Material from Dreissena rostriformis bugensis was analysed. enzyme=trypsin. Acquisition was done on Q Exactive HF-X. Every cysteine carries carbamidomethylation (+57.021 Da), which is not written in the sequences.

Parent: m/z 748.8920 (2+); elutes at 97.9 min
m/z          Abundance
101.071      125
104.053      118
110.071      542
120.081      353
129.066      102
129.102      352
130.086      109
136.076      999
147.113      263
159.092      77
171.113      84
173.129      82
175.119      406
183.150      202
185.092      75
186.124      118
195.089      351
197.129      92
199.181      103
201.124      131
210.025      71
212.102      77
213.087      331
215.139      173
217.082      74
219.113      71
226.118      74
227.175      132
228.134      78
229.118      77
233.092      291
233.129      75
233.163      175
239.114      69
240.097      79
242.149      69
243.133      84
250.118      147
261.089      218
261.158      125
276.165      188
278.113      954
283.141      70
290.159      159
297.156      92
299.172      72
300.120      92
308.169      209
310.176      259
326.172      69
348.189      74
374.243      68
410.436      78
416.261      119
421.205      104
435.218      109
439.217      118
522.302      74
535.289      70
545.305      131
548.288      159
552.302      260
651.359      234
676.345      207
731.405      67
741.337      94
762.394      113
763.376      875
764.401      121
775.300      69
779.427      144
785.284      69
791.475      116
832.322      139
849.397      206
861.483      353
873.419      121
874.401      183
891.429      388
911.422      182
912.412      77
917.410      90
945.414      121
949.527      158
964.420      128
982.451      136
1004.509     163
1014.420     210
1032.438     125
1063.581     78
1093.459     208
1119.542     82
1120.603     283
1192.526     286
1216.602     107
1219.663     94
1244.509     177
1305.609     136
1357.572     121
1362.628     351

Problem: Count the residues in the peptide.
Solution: Peptide length = 13 residues.

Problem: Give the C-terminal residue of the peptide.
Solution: K, that is, lysine.

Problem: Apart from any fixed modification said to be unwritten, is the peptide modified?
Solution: None.

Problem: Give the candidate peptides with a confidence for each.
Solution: YNVGNGIQVLEYK
Match confidence: confident, 99%
Other candidates: n/a

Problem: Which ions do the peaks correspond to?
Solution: y1 = 147.113; y2 = 310.176; y3 = 439.217; y4 = 552.302; y6 = 779.427; y8 = 949.527; y9 = 1063.581; y10 = 1120.603; y11 = 1219.663; b2 = 278.113; y1-H2O = 129.102; y1-NH3 = 130.086; y3-H2O = 421.205; y6-NH3 = 762.394; b2-NH3 = 261.089; a2 = 250.118; internal-GIQ = 299.172; immonium Q = 101.071; immonium Y = 136.076

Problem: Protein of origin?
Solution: Laminin G domain-containing protein (DPMN_074198, A0A9D4BN40, Dreissena polymorpha), residues 67 to 79.